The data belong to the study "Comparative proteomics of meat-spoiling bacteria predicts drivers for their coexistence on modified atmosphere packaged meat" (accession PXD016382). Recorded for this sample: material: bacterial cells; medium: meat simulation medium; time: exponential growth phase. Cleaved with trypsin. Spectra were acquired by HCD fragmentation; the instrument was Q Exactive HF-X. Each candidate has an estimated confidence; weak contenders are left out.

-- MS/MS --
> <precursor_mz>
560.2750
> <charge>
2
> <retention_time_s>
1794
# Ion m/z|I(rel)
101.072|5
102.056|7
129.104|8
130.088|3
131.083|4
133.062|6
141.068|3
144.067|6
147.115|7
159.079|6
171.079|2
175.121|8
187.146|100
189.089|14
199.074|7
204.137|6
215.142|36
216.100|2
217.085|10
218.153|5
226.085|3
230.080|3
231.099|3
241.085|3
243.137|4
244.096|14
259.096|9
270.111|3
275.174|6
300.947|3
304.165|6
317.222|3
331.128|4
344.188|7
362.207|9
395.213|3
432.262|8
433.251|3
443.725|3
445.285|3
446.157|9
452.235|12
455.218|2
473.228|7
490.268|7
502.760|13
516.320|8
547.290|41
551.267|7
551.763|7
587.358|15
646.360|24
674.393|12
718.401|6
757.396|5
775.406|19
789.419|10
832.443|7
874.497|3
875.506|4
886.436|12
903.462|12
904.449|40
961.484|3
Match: DTNDIEKER
Reliability: 0.99
PTMs: none
Chemical formula: C44H74N14O20
Explained intensity: 26%
Bond coverage: 7 of 8
Termini: one end was not made by the enzyme
Order not shown by the fragments: I5-E6
Matched peaks: y1 at 175.121, y2 at 304.165, y3 at 432.262, y5 at 674.393, y6 at 789.419, y6^2 at 395.213, y7 at 903.462, y7^2 at 452.235, y8^2 at 502.760, b2 at 217.085, b3 at 331.128, b4 at 446.157, y7-17 at 886.436, y7-17^2 at 443.725, b2-18 at 199.074, a2 at 189.089, p-18^2 at 551.267, p-17^2 at 551.763, imm(E) at 102.056